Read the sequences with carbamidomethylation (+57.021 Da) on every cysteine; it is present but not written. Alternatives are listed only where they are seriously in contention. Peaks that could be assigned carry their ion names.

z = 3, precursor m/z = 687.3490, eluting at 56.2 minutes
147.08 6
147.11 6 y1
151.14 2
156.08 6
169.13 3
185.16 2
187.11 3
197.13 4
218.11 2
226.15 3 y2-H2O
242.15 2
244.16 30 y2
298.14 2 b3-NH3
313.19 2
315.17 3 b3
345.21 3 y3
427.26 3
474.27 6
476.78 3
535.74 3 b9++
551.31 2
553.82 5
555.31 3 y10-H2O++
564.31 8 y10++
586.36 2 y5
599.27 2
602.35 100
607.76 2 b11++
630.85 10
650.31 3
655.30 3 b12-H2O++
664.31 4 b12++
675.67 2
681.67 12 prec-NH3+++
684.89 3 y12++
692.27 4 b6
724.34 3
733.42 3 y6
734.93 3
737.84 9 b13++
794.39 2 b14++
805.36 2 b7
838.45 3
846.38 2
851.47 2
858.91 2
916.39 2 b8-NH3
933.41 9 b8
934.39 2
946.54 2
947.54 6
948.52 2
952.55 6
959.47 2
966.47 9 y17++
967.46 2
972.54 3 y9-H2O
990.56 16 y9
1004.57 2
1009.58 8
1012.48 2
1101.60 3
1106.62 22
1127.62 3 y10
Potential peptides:
1. KGEMMDLQHGSLFLQTPK (very high)
Calculated monoisotopic mass: 2059.0231 Da
Share of listed intensity explained: 38%
Cleavages seen: 13 of 17
Taxon: Homo sapiens
Measured neutral mass: 2059.025 Da
Order not shown by the fragments: G2-E3, M4-D6, G10-S11

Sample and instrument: The sample was taken from Homo sapiens. Recorded for this sample: strain: HCA2-hTert; material: primary fibroblasts; genotype: ATG5 knockout; treatment: heavy SILAC labeling (13C6 Arg, 13C6 Lys); time: 4 days of labeling; medium: SILAC MEM with 15% dialyzed FBS; setting: confluent quiescent culture; fraction: 8. The peptide ions were fragmented by HCD.